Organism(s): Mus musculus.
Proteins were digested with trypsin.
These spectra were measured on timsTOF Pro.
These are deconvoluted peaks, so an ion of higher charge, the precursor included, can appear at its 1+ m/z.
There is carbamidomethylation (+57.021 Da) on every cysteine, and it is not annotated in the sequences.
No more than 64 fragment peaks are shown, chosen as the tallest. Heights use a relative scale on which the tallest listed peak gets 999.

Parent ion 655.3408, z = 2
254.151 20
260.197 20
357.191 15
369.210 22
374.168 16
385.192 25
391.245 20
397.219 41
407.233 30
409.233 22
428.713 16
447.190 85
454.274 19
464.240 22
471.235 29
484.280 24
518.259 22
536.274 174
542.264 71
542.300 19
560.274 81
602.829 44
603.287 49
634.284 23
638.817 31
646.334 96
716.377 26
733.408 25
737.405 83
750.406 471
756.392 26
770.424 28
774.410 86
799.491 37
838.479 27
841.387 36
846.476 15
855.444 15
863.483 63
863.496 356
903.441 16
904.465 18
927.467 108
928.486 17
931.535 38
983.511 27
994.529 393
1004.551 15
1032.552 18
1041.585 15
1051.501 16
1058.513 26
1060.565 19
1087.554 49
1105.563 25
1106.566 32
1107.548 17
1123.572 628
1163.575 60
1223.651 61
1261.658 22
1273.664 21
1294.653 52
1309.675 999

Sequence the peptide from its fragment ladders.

The precursor sits at m/z 655.3408 with charge 2+, so the neutral mass is 1308.667 Da.

y series | from C-terminus | start H2O + H+ (19.018):
y2 260.197: +241.179 = possibly K + L/I (order not shown)
y3 407.233: +147.036 = M(+15.99)
y4 536.274: +129.041 = E
y(n) 750.406: +214.132 = possibly L/I + T (order not shown)
y(n) 863.496: +113.090 = L/I
y(n) 994.529: +131.033 = M
y(n) 1123.572: +129.043 = E
MH+ exceeds the last y ion by 186.10, corresponding to possibly S + V (order not shown)

The b-ion series, read from the N-terminus, with a start of 1.007 (one proton):
b(n) 447.190: +446.183 = a stretch that the mass alone does not identify
b(n) 560.274: +113.084 = L/I
b(n) 774.410: +214.136 = possibly L/I + T (order not shown)
b(n) 903.441: +129.031 = E
b(n) 1163.575: +260.134 = possibly F + L/I, or L/I + M(+15.99), or P + Y (order not shown)
End of the b ladder to MH+ - H2O: 128.09 = K

The complement of y 260.197 lies 113.09 from b 1163.575: L/I

The steps fix [186.10]EML[214.136]EM[Oxidation]LK, where a mass stands for residues that they leave open. Leu and Ile weigh the same, so both are written L.

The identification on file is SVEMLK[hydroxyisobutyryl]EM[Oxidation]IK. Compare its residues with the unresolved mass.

SV weighs 186.100, for the gap of 186.10.
K[hydroxyisobutyryl] weighs 214.132, for the gap of 214.136.
Total: 1308.667 Da calculated, 1308.667 Da from the precursor.

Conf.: probable
Fragment ions: 260.197: y2 | 407.233: y3 | 447.190: b4 | 518.259: y4-H2O | 536.274: y4 | 542.264: b5-H2O | 560.274: b5 | 646.334: parent-H2O^2 | 750.406: y5 | 756.392: b6-H2O | 774.410: b6 | 799.491: y6-CH4SO | 863.496: y6 | 903.441: b7 | 994.529: y7 | 1105.563: y8-H2O | 1106.566: y8-H2O 13C | 1123.572: y8 | 1163.575: b9 | 1309.675: parent